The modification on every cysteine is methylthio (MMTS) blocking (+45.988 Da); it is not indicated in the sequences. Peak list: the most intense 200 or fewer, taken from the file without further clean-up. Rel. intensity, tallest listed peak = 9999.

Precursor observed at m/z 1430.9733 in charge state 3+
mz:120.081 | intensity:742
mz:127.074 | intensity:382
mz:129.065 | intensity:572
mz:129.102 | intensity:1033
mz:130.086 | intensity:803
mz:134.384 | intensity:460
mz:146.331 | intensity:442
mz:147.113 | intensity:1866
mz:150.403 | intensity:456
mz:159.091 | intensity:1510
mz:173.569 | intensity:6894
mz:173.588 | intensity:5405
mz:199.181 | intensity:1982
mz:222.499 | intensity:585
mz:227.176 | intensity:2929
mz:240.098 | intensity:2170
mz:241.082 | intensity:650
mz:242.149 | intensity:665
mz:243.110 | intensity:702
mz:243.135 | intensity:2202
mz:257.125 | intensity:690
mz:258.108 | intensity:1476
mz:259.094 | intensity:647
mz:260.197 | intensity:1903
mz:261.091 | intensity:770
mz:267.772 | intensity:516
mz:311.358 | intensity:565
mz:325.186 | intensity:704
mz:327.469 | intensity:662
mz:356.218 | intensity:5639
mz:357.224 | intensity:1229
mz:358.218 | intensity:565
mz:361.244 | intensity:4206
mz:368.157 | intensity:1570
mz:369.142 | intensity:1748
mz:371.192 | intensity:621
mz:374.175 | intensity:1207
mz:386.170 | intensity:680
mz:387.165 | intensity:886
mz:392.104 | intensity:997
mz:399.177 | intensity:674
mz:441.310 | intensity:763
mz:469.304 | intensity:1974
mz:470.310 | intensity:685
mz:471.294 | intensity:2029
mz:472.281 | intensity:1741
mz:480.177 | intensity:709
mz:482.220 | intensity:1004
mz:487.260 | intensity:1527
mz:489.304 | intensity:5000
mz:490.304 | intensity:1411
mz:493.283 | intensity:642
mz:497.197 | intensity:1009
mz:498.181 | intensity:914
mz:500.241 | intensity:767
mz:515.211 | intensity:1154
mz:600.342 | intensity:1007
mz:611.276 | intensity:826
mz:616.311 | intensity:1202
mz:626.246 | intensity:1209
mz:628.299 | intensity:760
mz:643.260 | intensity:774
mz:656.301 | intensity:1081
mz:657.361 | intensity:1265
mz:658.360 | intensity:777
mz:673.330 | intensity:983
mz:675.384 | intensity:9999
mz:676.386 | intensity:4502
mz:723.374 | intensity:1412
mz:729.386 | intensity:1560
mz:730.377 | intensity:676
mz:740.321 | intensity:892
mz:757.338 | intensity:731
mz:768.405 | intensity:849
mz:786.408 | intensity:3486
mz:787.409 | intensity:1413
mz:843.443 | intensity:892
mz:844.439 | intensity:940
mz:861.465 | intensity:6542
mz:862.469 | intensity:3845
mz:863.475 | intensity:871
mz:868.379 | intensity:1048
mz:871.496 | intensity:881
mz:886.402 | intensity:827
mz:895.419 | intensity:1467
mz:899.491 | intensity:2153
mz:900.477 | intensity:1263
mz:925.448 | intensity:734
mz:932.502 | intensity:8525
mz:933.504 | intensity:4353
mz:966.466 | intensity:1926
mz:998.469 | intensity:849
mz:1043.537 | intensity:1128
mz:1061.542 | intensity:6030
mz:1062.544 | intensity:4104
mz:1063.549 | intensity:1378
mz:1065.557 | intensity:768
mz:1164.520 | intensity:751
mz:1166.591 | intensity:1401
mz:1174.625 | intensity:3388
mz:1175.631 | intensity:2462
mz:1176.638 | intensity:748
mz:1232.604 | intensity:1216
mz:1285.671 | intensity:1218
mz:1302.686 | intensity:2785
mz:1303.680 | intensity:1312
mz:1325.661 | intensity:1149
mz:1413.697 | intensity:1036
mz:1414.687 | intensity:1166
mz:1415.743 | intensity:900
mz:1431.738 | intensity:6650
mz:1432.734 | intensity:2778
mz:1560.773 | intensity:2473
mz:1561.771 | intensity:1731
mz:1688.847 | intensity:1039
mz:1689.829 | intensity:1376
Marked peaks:
147.11	y1
260.20	y2
361.24	y3
489.30	y4
675.38	y5
861.47	y6
932.50	y7
1061.54	y8
1174.63	y9
1302.69	y10
1560.77	y12
1688.85	y13
227.18	b2
356.22	b3
469.30	b4
600.34	b5
729.39	b6
786.41	b7
899.49	b8
129.10	y1-H2O
130.09	y1-NH3
471.29	y4-H2O
472.28	y4-NH3
843.44	y6-H2O
844.44	y6-NH3
1043.54	y8-H2O
1285.67	y10-NH3
768.41	b7-H2O
199.18	a2
441.31	a4
871.50	a8
240.10	int EQ-H2O
241.08	int EE-H2O
242.15	int QL
243.11	int NQ
243.14	int LE
257.13	int QQ
258.11	int EQ
259.09	int EE
261.09	int ME
368.16	int EQQ-H2O
371.19	int LEQ
374.18	int EIM
386.17	int EQQ
387.17	int EAW
392.10	int CNQ
487.26	int LEIM
515.21	int EQQE
120.08	imm. F
159.09	imm. W
357.22	b3 13C
470.31	b4 13C
490.30	y4 13C
676.39	y5 13C
787.41	b7 13C
862.47	y6 13C
863.48	y6 13C2
933.50	y7 13C
1062.54	y8 13C
1063.55	y8 13C2
1175.63	y9 13C
1176.64	y9 13C2
1303.68	y10 13C
1561.77	y12 13C
Suggested sequence: LLEIMEGLCDSSDFECNQLLEQQEEQLEAWWQTLK
Assignment confidence: 99%
Mods: only the fixed ones
Theoretical neutral mass: 4289.8975 Da
Cleavages seen: 19 of 34
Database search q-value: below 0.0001
Source protein: Protein disulfide isomerase Creld2 (Creld2, Q9CYA0)
Protein positions: 73-107
Measured neutral mass: 4289.898 Da
Order taken from the database: C9-Q22

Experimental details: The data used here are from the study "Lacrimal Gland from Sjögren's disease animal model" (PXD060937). The sample material stems from Mus musculus. The sample: material: lacrimal gland; strain: NOR/LtJ (NOD-derived); health: Sjögren's disease model (dry eye); time: 38 weeks of age; extract: urea lysate, S-Trap tryptic digest. Digestion enzyme: trypsin. Acquisition details: instrument Orbitrap Fusion ETD, fragmentation HCD.